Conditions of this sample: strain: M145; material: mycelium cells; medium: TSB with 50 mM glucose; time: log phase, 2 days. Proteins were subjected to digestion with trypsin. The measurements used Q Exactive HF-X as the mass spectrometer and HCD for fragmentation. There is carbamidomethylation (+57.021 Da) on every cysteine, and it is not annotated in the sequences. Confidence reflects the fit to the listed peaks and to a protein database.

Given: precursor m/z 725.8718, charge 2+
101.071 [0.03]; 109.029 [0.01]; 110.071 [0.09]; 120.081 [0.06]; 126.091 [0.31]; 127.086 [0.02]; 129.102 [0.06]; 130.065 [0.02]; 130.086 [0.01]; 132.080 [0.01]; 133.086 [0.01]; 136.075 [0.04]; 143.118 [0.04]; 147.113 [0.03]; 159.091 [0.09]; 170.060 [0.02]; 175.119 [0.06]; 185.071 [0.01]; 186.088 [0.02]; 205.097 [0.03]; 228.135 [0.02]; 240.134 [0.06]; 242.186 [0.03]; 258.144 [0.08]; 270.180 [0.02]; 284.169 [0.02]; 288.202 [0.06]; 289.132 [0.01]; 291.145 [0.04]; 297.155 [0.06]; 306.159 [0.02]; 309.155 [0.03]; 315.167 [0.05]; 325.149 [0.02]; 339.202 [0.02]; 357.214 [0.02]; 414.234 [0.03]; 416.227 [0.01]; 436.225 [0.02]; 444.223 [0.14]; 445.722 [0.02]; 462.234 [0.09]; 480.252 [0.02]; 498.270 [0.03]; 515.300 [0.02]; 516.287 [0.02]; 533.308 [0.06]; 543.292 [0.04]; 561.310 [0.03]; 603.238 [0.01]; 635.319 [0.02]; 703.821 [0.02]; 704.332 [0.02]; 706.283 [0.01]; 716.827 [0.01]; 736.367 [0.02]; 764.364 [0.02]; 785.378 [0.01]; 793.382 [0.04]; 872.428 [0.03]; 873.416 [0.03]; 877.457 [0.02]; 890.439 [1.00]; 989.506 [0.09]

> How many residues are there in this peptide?
Residues: 13.

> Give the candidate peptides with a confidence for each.
FGSK[+42.0106]VPGTSMEIR
Match probability: 99%

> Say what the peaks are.
* 120.081 = Imm-F
* 126.091 = Imm-K(ac)-NH3
* 143.118 = Imm-K(ac)
* 175.119 = y1
* 205.097 = b2
* 240.134 = internal SK[+42.0106]-H2O
* 242.186 = internal K[+42.0106]V-CO
* 258.144 = internal SK[+42.0106]
* 270.180 = internal K[+42.0106]V
* 288.202 = y2
* 297.155 = internal GSK[+42.0106]-H2O
* 315.167 = internal GSK[+42.0106]
* 339.202 = internal SK[+42.0106]V-H2O
* 357.214 = internal SK[+42.0106]V
* 414.234 = internal GSK[+42.0106]V
* 444.223 = b4-H2O
* 445.722 = y8++
* 462.234 = b4
* 543.292 = b5-H2O
* 635.319 = y5
* 736.367 = y6
* 793.382 = y7
* 872.428 = y8-H2O
* 873.416 = y8-NH3
* 890.439 = y8
* 989.506 = y9

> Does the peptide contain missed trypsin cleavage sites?
There are none.

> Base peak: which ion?
m/z 890.439 is assigned as y8, that is, the last 8 residues (PGTSMEIR), charge 1+.

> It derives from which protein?
Glucose-6-phosphate 1-dehydrogenase (zwf, O88017), residues 492 to 504.